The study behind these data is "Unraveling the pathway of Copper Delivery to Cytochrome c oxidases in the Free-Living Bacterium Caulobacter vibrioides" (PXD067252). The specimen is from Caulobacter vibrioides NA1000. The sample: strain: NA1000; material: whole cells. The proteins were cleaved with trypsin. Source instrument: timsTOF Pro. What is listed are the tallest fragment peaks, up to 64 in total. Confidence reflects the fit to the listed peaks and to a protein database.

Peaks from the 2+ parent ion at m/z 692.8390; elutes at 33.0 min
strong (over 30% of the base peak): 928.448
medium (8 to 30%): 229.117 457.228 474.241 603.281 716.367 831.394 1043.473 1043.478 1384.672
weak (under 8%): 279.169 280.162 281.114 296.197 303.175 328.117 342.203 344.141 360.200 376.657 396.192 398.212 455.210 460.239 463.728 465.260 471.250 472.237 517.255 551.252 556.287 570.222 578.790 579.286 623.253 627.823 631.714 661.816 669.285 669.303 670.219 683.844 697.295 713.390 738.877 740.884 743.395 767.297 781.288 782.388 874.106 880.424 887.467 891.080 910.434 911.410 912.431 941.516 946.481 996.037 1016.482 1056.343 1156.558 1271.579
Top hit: IDLDPDIENGAGR (firm, 99%)
Modified residues: none; Calculated mass: 1383.6630 Da; Precursor mass error: +0.3 ppm; Backbone bonds with an ion: 10 of 12; Protein: Uncharacterized protein (CCNA_01480, A0A0H3C815); Protein positions: 121-133; Protein's organism: Caulobacter vibrioides; Neutral mass: 1383.663 Da; Order not fixed by the main ion series: A11-R13
Ion assignments: 229.117 -> b(2), 303.175 -> y(3), 342.203 -> b(3), 360.200 -> y(4), 455.210 -> PDIE internal, 457.228 -> b(4), 474.241 -> y(5), 578.790 -> y(11)(2+), 603.281 -> y(6), 669.303 -> b(6), 683.844 -> prec-H2O(2+), 716.367 -> y(7), 782.388 -> b(7), 831.394 -> y(8), 910.434 -> y(9)-H2O, 911.410 -> y(9)-NH3, 928.448 -> y(9), 1043.473 -> y(10), 1156.558 -> y(11), 1271.579 -> y(12), 1384.672 -> prec